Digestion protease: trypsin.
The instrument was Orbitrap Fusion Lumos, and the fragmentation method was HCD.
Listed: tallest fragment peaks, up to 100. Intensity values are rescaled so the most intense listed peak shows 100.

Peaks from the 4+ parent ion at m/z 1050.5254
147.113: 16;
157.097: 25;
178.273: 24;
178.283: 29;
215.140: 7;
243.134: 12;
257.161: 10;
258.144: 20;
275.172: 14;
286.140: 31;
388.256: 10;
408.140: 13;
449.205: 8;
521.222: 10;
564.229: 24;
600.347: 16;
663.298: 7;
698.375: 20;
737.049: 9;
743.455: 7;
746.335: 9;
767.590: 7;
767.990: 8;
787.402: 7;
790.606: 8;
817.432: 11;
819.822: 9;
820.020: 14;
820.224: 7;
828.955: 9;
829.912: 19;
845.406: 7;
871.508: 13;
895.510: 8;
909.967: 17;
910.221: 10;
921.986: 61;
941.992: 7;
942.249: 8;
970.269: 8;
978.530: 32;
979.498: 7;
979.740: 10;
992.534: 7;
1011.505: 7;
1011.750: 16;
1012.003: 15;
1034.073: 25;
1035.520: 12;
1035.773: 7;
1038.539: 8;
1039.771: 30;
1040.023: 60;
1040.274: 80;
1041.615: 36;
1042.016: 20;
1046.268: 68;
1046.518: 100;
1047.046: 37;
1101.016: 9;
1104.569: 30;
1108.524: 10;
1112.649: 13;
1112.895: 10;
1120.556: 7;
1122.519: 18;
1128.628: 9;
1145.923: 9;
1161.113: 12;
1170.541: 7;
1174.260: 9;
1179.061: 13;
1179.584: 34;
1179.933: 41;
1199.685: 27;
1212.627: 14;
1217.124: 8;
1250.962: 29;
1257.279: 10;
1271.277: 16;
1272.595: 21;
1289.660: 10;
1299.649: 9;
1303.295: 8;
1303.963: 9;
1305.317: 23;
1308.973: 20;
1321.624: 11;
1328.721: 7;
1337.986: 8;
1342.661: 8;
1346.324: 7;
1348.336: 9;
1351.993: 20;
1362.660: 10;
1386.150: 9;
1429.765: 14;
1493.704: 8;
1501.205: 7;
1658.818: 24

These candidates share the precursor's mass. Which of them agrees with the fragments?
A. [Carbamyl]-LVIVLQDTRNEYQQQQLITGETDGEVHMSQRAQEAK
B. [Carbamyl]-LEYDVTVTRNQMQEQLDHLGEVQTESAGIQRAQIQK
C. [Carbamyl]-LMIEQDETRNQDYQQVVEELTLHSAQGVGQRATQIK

Option B. b and y ions matched to peaks: 3 for A, 38 for B and 5 for C.

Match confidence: 0.90
Fragment annotation: y1 = 147.11 | y2 = 275.17 | y3 = 388.26 | y6 = 743.46 | y7 = 871.51 | y9 = 1041.62 | y10 = 1112.65 | y11 = 1199.69 | y11^2+ = 600.35 | y12 = 1328.72 | y13 = 1429.77 | y15^2+ = 828.96 | y17^2+ = 921.99 | y18^2+ = 978.53 | y19^2+ = 1047.05 | y19^3+ = 698.38 | y20^2+ = 1104.57 | y21^2+ = 1161.11 | y23^2+ = 1289.66 | y29^3+ = 1112.90 | y30^3+ = 1145.92 | y32^3+ = 1212.63 | y33^3+ = 1250.96 | y34^3+ = 1305.32 | y35^3+ = 1348.34 | y35^4+ = 1011.51 | b1 = 157.10 | b2 = 286.14 | b3 = 449.21 | b4 = 564.23 | b5 = 663.30 | b9 = 1120.56 | b11 = 1362.66 | b12 = 1493.70 | b18^2+ = 1122.52 | b19^2+ = 1179.06 | b22^2+ = 1321.62 | b33^3+ = 1271.28 | b34^3+ = 1308.97 | y2-H2O = 257.16 | y19-NH3^2+ = 1038.54 | b6-H2O = 746.34 | b7-H2O = 845.41 | b19-NH3^2+ = 1170.54 | a2 = 258.14 | precursor-NH3^4+ = 1046.27 | int EYD = 408.14 | y35^4+ isotope = 1011.75 | y35^4+ 2nd isotope = 1012.00 | precursor-NH3^4+ isotope = 1046.52